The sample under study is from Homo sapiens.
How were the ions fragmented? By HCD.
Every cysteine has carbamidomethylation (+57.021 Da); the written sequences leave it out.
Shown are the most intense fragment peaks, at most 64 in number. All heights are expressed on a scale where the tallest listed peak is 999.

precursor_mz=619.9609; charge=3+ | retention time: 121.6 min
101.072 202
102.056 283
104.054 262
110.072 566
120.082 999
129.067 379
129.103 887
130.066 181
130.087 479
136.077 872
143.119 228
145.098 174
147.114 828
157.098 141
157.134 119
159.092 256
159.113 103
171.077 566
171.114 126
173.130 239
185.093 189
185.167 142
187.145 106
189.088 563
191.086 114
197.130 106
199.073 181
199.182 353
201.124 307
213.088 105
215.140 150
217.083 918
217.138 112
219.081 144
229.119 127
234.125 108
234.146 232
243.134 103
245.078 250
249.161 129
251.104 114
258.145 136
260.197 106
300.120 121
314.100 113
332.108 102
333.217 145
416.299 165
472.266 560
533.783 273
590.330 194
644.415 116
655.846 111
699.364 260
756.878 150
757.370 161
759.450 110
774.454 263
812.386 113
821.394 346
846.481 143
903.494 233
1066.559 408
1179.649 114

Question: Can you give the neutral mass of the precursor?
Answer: 1856.861 Da = 3 × (m/z − 1.00728).

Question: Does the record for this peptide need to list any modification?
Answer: No, none.

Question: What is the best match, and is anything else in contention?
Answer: TDEDSMIYEGIRDVSK
Certainty: very high, 99%

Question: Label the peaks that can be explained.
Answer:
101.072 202 n/a
102.056 283 immonium E
104.054 262 immonium M
110.072 566 n/a
120.082 999 n/a
129.067 379 n/a
129.103 887 y1-H2O
130.066 181 n/a
130.087 479 y1-NH3
136.077 872 immonium Y
143.119 228 internal GI-CO
145.098 174 n/a
147.114 828 y1
157.098 141 n/a
157.134 119 n/a
159.092 256 n/a
159.113 103 n/a
171.077 566 n/a
171.114 126 internal GI
173.130 239 n/a
185.093 189 n/a
185.167 142 n/a
187.145 106 n/a
189.088 563 a2
191.086 114 internal SM-CO
197.130 106 n/a
199.073 181 b2-H2O
199.182 353 n/a
201.124 307 n/a
213.088 105 n/a
215.140 150 n/a
217.083 918 b2
217.138 112 n/a
219.081 144 internal SM
229.119 127 n/a
234.125 108 n/a
234.146 232 y2
243.134 103 n/a
245.078 250 internal DE
249.161 129 n/a
251.104 114 n/a
258.145 136 n/a
260.197 106 n/a
300.120 121 n/a
314.100 113 internal EDS-H2O
332.108 102 internal EDS
333.217 145 y3
416.299 165 n/a
472.266 560 n/a
533.783 273 y9^2
590.330 194 y10^2
644.415 116 n/a
655.846 111 y11^2
699.364 260 y12^2
756.878 150 y13^2
757.370 161 n/a
759.450 110 n/a
774.454 263 y7
812.386 113 y14-H2O^2
821.394 346 y14^2
846.481 143 n/a
903.494 233 y8
1066.559 408 y9
1179.649 114 y10

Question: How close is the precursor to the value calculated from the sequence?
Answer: Error in ppm: +7.9 (calculated m/z 619.9560).

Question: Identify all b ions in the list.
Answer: b2.

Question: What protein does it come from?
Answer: Serine hydrolase BPHL (BPHL, Q86WA6), residues 169 to 184.

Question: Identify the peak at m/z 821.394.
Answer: That's y14^2 at m/z 821.394, in other words the last 14 residues (EDSMIYEGIRDVSK), charge 2+.